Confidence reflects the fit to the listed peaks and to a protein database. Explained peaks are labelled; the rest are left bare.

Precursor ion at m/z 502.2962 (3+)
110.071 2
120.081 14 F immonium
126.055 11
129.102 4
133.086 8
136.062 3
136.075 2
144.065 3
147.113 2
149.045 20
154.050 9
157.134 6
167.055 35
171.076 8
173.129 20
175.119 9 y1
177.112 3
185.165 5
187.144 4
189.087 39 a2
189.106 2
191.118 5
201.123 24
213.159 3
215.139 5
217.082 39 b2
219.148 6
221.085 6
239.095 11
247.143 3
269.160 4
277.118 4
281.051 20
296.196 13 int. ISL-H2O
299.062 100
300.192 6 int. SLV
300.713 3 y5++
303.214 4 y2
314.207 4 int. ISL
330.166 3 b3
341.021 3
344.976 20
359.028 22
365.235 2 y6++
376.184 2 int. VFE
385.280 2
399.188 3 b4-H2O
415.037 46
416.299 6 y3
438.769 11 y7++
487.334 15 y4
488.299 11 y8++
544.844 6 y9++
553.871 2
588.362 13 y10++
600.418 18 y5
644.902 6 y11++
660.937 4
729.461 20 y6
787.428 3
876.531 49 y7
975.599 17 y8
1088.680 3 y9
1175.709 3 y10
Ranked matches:
1) SEISLVFEIALKR (0.99)
Chemical formula: C69H117N17O20 | Theoretical neutral mass: 1503.8661 Da | Precursor error: +0.5 ppm | Bond coverage: 11 of 12

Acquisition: Organism(s): Mus musculus. Protease used: trypsin. Acquisition details: instrument Q Exactive HF-X, fragmentation HCD.